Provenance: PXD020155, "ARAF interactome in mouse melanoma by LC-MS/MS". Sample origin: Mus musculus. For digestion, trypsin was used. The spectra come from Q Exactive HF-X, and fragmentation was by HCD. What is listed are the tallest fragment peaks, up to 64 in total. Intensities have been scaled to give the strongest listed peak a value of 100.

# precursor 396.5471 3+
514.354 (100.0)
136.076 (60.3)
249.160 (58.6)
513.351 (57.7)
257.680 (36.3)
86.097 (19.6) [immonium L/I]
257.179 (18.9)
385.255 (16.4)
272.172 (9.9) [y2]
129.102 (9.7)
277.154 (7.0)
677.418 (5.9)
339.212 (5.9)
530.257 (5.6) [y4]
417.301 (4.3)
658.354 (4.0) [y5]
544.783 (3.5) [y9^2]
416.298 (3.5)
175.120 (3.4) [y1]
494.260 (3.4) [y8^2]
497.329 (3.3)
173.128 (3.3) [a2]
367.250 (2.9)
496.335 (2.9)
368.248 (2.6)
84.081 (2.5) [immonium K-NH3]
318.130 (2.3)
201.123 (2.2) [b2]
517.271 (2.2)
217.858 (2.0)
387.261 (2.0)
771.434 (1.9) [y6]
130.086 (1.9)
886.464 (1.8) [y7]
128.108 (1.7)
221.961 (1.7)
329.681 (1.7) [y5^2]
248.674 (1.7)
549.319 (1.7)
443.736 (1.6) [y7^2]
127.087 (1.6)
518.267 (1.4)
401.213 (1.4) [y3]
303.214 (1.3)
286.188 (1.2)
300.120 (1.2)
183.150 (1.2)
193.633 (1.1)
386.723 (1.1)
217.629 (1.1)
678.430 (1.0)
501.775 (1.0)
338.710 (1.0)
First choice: VTTDLKEEPR, probability 90%
PTMs: none; Formula: C50H86N14O19; Mass error: +0.1 ppm; Intensity explained: 13%; Backbone bonds with an ion: 9 of 9; Protein's organism: Mus musculus; Neutral mass: 1186.619 Da; Stretches of unproven order: none